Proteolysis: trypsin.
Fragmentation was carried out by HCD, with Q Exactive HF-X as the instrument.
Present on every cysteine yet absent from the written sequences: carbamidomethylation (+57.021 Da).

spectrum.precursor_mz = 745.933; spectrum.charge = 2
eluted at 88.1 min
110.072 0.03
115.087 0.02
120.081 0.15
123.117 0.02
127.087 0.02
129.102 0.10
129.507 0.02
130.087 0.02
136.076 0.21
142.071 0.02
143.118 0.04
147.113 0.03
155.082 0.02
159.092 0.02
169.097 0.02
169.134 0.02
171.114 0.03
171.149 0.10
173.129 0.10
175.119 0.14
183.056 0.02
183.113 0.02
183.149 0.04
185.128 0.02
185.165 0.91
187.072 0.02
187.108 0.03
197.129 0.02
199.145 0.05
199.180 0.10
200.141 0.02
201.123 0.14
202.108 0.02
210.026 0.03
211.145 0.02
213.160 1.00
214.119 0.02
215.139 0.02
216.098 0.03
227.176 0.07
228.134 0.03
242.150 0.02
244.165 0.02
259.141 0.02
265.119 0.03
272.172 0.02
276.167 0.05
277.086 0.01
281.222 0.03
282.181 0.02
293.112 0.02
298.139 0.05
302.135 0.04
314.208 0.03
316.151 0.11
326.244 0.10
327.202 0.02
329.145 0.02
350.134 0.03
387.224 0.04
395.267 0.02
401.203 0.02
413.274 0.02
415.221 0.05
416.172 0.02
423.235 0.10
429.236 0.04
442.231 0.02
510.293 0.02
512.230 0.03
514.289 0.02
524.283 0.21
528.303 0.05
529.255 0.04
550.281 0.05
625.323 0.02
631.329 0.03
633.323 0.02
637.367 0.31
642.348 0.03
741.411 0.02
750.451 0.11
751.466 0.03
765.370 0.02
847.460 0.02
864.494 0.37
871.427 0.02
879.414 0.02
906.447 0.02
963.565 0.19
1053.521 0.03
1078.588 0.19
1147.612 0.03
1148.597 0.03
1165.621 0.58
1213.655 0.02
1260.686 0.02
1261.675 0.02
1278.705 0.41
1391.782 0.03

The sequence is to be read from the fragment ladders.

Taking the precursor at m/z 745.933 with its charge of 2+, we get a neutral mass of 1489.851 Da.

Start at 19.018 (water plus a proton) and follow the y series from the C-terminus:
y1 175.119: +156.101 = R
y2 276.167: +101.048 = T
y3 423.235: +147.068 = F
y4 524.283: +101.048 = T
y5 637.367: +113.084 = L/I
y6 750.451: +113.084 = L/I
y7 864.494: +114.043 = N
y8 963.565: +99.071 = V
y9 1078.588: +115.023 = D
y10 1165.621: +87.033 = S
y11 1278.705: +113.084 = L/I
y12 1391.782: +113.077 = L/I
From the last y ion up to MH+: 99.08 = V

Reading the b ions from the N-terminus, with a proton (1.007) as the start:
b2 213.160: +212.153 = a gap, perhaps L/I + V
b3 326.244: +113.084 = L/I
b4 413.274: +87.030 = S
b5 528.303: +115.029 = D
b7 741.411: +213.108 = a gap, perhaps G + R, or N + V

VLLSDVNILTFTR is the matched peptide, and its calculated mass is 1489.850 Da. Telling L from I takes more than these masses.

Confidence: confident, 99%
Assignments:
mz,ion
120.08,F immonium
173.13,internal-LS-CO
175.12,y1
183.11,internal-LS-H2O
185.17,a2
197.13,internal-LT-H2O
199.18,internal-LL-CO
200.14,internal-NI-CO
201.12,internal-LS
213.16,b2
214.12,internal-VN
215.14,internal-LT
227.18,internal-LL
228.13,internal-NI
259.14,y2-NH3
276.17,y2
298.14,internal-LSD-H2O
302.14,internal-SDV
314.21,internal-LLS
316.15,internal-LSD
326.24,b3
327.20,internal-VNI
329.15,internal-DVN
395.27,b4-H2O
413.27,b4
415.22,internal-LSDV
423.24,y3
429.24,internal-LLSD
442.23,internal-DVNI
510.29,b5-H2O
524.28,y4
528.30,b5
637.37,y5
741.41,b7
750.45,y6
847.46,y7-NH3
864.49,y7
963.57,y8
1078.59,y9
1147.61,y10-H2O
1148.60,y10-NH3
1165.62,y10
1260.69,y11-H2O
1261.68,y11-NH3
1278.71,y11
1391.78,y12